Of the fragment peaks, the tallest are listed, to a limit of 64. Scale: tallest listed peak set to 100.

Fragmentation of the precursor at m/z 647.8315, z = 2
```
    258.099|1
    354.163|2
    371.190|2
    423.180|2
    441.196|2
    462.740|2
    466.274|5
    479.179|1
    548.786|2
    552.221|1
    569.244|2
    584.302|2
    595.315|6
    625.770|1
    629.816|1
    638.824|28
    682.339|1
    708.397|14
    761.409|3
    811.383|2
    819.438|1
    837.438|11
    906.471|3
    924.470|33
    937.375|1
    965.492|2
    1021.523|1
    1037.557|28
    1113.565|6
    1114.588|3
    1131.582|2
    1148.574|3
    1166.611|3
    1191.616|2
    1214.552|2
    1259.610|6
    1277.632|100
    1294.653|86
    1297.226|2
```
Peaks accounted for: b3-17 (354.163); b3 (371.190); b4-17 (441.196); y7(2+) (462.740); y3 (466.274); b9-17(2+) (548.786); y4 (595.315); precursor-18(2+) (638.824); b6-18 (682.339); y5 (708.397); b7-18 (811.383); y6-18 (819.438); y6 (837.438); y7-18 (906.471); y7 (924.470); y8 (1037.557); y9-18 (1148.574); precursor (1294.653)
Peptide: QEISEIEKRY - very strong, 99%
Chemical formula: C56H91N15O20
Precursor error: -6.2 ppm
Bond coverage: 6 of 9
Taxon: Homo sapiens

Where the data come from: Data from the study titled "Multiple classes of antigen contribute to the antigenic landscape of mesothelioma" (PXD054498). The origin of the sample is Homo sapiens. The study maps the HLA class I immunopeptidome of mesothelioma to find candidate vaccine antigens such as cancer-testis antigens, endogenous retrovirus peptides and modified peptides. This deposit holds four pleural effusion cell samples, one per patient with epithelioid mesothelioma, each analysed once; there is no control group. The sample: material: pleural effusion cells; clinical group: epithelioid malignant pleural mesothelioma; extract: HLA class I peptides (W6/32 immunoprecipitation). Protease: none. Instrument = Bruker Daltonics timsTOF series.